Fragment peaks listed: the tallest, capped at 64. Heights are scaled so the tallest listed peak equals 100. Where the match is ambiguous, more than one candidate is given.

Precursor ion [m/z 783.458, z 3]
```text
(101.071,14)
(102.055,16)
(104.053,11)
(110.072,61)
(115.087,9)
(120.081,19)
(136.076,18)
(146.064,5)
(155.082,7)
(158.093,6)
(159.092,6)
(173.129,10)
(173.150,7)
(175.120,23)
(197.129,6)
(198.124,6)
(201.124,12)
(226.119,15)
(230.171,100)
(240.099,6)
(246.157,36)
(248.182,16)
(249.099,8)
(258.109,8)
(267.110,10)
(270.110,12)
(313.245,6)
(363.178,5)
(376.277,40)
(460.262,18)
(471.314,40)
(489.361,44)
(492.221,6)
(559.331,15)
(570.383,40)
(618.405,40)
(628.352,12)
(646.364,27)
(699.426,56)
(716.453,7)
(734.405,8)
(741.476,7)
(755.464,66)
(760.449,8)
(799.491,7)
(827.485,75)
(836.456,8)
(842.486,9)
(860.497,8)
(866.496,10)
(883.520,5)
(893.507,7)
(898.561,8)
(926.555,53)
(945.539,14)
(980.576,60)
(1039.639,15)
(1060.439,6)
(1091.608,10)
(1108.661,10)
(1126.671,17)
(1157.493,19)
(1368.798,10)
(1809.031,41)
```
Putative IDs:
1. [Acetyl]-AK[TMT6plex]VEQVLSLEPQHELK[TMT6plex] 99%
Calculated mass: 2347.3517 Da | Bonds covered: 13 of 15 | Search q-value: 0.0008 | Protein: Vesicle-associated membrane protein-associated protein B/C (VAPB, O95292) | Position in protein: 2-17 | Measured neutral mass: 2347.352 Da | Stretches of unproven order: A1-K2, L9-E10
Marked peaks:
```text
(101.071,14) <immonium Q>
(102.055,16) <immonium E>
(104.053,11) <none>
(110.072,61) <immonium H>
(115.087,9) <none>
(120.081,19) <none>
(136.076,18) <none>
(146.064,5) <none>
(155.082,7) <none>
(158.093,6) <none>
(159.092,6) <none>
(173.129,10) <internal-LS-CO>
(173.150,7) <none>
(175.120,23) <none>
(197.129,6) <none>
(198.124,6) <internal-PQ-CO>
(201.124,12) <internal-LS>
(226.119,15) <internal-PQ>
(230.171,100) <tag ion>
(240.099,6) <internal-EQ-H2O>
(246.157,36) <none>
(248.182,16) <none>
(249.099,8) <internal-HE-H2O>
(258.109,8) <internal-EQ>
(267.110,10) <internal-HE>
(270.110,12) <none>
(313.245,6) <none>
(363.178,5) <internal-PQH>
(376.277,40) <y1>
(460.262,18) <none>
(471.314,40) <b2>
(489.361,44) <y2>
(492.221,6) <internal-EPQH>
(559.331,15) <none>
(570.383,40) <b3>
(618.405,40) <y3>
(628.352,12) <none>
(646.364,27) <y9-H2O²⁺>
(699.426,56) <b4>
(716.453,7) <none>
(734.405,8) <none>
(741.476,7) <none>
(755.464,66) <y4>
(760.449,8) <none>
(799.491,7) <a5>
(827.485,75) <b5>
(836.456,8) <none>
(842.486,9) <none>
(860.497,8) <none>
(866.496,10) <y5-NH3>
(883.520,5) <y5>
(893.507,7) <none>
(898.561,8) <a6>
(926.555,53) <b6>
(945.539,14) <none>
(980.576,60) <y6>
(1039.639,15) <b7>
(1060.439,6) <none>
(1091.608,10) <y7-H2O>
(1108.661,10) <b8-H2O>
(1126.671,17) <b8>
(1157.493,19) <none>
(1368.798,10) <b10>
(1809.031,41) <none>
```

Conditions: Sample origin: Homo sapiens. Sample details: strain: iPSC line with NKX2-1 GFP and SFTPC tdTomato reporters; material: iPSC-derived alveolar epithelial type 2 cells; genotype: doxycycline-inducible KRAS G12D in AAVS1; extract: whole proteome; tmt mix: doxycycline vs vehicle. Proteolytic enzyme: trypsin. The instrument was Q Exactive HF-X. Where isotope peaks gave a fragment's charge, it was converted to its singly charged m/z.